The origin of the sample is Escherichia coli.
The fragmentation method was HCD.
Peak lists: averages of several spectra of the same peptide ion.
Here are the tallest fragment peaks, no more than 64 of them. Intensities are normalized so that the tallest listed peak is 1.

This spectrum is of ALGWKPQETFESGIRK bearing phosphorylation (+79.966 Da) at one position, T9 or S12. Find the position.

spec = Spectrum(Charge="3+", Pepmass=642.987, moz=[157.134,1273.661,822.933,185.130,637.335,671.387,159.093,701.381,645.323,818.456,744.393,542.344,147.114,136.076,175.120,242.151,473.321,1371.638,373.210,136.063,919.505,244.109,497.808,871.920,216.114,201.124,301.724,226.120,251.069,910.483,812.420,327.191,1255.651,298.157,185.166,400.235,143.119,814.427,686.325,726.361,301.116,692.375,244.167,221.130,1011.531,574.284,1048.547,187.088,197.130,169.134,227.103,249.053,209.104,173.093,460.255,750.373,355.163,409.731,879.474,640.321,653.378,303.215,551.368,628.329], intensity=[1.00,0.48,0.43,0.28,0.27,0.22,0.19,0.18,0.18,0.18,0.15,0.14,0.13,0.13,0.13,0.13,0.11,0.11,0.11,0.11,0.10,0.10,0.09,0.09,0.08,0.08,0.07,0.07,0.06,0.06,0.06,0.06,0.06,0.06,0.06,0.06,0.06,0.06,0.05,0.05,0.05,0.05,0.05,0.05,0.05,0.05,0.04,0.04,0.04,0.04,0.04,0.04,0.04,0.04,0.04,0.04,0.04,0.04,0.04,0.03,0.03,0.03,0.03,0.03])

The fragment evidence, y5 at 640.321 and b9 at 1011.531, agrees with S12 but not with T9. S12 is the site: ALGWKPQETFES[Phospho]GIRK.

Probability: 0.99
Marked peaks: 147.114: y1, 157.134: a2, 159.093: W immonium, 185.130: b2, 216.114: GW-28 internal, 226.120: PQ internal, 242.151: b3, 244.109: GW internal, 303.215: y2, 327.191: b6(2+), 355.163: PQE internal, 409.731: y7-98(2+), 460.255: y8-98(2+), 473.321: y4, 542.344: y5-98, 640.321: y5, 653.378: b6, 671.387: y6-98, 686.325: y11(2+), 701.381: y12-98(2+), 750.373: y12(2+), 818.456: y7-98, 822.933: y14-98(2+), 871.920: y14(2+), 879.474: y15-98(2+), 910.483: b8, 919.505: y8-98, 1011.531: b9, 1048.547: y9-98, 1273.661: y11-98, 1371.638: y11